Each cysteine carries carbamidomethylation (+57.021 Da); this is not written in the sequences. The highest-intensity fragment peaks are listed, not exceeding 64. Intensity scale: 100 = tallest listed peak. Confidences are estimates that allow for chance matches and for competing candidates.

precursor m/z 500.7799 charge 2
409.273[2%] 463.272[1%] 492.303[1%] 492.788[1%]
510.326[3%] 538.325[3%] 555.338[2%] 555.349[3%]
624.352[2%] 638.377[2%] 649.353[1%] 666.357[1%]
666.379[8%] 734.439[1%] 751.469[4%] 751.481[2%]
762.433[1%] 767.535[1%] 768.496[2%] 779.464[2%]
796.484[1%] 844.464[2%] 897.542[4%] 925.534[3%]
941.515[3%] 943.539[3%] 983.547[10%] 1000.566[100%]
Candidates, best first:
1. RLREQIEG - 90%
PTMs: none; Formula: C41H73N15O14; Calculated monoisotopic mass: 999.5461 Da; Cleavages seen: 4 of 7; Protein's organism: Arabidopsis thaliana; Precursor neutral mass: 999.545 Da; Order taken from the database: L2-E4, Q5-I6
What each peak is:
  844.464 y7
  555.338 b4
  796.484 b6
  925.534 b7
  463.272 b7++
  409.273 b3-NH3
  538.325 b4-NH3
  666.379 b5-NH3
  779.464 b6-NH3
  768.496 a6
  897.542 a7
  1000.566 precursor

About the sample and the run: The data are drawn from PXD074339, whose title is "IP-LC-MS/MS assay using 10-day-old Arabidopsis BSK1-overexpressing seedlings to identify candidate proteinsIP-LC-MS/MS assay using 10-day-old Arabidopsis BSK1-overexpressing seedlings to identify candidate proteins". The specimen is from Arabidopsis thaliana. Digestion was done with trypsin. Spectra from timsTOF Pro, fragmentation method CID.